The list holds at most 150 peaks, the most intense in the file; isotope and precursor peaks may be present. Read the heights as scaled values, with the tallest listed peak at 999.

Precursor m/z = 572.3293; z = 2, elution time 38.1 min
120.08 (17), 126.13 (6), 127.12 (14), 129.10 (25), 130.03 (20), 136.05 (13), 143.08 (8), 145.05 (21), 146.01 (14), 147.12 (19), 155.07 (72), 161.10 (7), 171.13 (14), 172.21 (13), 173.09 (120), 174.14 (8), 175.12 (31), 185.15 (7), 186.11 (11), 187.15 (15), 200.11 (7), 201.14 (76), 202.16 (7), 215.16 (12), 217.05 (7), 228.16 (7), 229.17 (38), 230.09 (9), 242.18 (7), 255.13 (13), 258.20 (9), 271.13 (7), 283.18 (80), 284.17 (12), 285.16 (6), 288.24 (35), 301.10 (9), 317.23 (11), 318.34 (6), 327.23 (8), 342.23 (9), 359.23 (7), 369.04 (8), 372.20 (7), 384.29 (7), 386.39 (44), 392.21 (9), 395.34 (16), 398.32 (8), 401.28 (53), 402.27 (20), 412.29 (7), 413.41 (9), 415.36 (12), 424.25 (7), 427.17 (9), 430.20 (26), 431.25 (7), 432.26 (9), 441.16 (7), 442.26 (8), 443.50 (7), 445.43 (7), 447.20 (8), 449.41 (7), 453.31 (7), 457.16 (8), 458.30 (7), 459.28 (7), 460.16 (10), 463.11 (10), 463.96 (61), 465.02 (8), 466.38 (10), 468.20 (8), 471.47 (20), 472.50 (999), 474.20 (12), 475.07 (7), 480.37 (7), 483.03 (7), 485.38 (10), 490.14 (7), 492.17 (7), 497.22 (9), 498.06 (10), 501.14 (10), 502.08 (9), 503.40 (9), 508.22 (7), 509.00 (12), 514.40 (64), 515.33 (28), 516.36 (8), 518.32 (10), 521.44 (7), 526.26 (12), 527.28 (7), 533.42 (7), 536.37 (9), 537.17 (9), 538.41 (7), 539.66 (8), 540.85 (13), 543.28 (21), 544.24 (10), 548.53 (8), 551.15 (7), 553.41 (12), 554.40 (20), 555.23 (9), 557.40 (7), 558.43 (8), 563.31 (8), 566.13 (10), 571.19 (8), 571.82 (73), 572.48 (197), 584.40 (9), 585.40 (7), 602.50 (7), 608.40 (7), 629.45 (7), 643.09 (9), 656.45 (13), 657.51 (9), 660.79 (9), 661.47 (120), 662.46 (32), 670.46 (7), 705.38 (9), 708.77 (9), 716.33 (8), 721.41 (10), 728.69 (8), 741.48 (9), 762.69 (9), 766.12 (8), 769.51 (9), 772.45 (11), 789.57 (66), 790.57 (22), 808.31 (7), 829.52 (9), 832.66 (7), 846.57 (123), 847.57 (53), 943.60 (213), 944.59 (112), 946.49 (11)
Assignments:
y1	175.12
y2	288.24
y3	401.28
y4	514.40
y5	661.47
y6	789.57
y7	846.57
y8	943.60
y8^2	472.50
b2	201.14
a2	173.09
y3+i	402.27
y4+i	515.33
y5+i	662.46
y6+i	790.57
y7+i	847.57
y8+i	944.59
Top hit: AEPGQFIILR
Confidence in the match: high
Elemental formula: C53H86N14O14; Monoisotopic mass: 1142.6448 Da; Matched intensity: 55%; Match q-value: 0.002; Protein match: Oxidoreductase FAD/NAD(P)-binding domain protein (Ccel_2546, B8I6A9); Protein positions: 28-37; Precursor neutral mass: 1142.644 Da; Order not shown by the fragments: A1-E2

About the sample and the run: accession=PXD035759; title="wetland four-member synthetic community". A four-species synthetic wetland community (cellulolytic fermenter, sulfate reducer, hydrogenotrophic and acetoclastic methanogens) was grown on cellulose for 7 days, with or without daily sulfate addition, to study cross-feeding and the response to sulfate intrusion. The sample: organism: Ruminiclostridium cellulolyticum + Desulfovibrio vulgaris + Methanospirillum hungatei + Methanosaeta concilii; strain: H10 + Hildenborough + JF-1 + GP6; material: cells (quad-culture cell pellet); medium: modified VM medium with 10 g/L cellulose. The protease here was trypsin. Tandem mass spectra were obtained on LTQ Orbitrap Elite by means of HCD fragmentation. Fragments were measured at unit resolution, so match them within 0.5 m/z.